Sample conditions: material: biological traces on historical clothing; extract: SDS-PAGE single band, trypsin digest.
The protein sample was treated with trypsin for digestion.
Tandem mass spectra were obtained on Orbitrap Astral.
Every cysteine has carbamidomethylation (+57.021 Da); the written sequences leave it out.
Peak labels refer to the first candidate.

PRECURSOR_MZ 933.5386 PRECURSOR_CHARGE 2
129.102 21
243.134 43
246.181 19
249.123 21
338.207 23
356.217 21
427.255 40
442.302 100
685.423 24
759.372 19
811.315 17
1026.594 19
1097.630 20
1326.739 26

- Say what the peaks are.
  129.102 = y1-H2O; 243.134 = b2; 246.181 = y2; 338.207 = b3-H2O; 356.217 = b3; 427.255 = b4; 442.302 = y4; 685.423 = y7; 1026.594 = y10; 1097.630 = y11; 1326.739 = y13

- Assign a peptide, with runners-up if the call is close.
  * ELIAITQANNISGVPVVK - 0.99

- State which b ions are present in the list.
  b2, b3 and b4.

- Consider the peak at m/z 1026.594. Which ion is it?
  m/z 1026.594 is due to y10, that is, the last 10 residues (NNISGVPVVK), charge 1+.

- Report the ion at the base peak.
  The m/z 442.302 peak is y4, meaning the last 4 residues (PVVK), charge 1+.

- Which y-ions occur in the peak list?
  y2, y4, y7, y10, y11 and y13.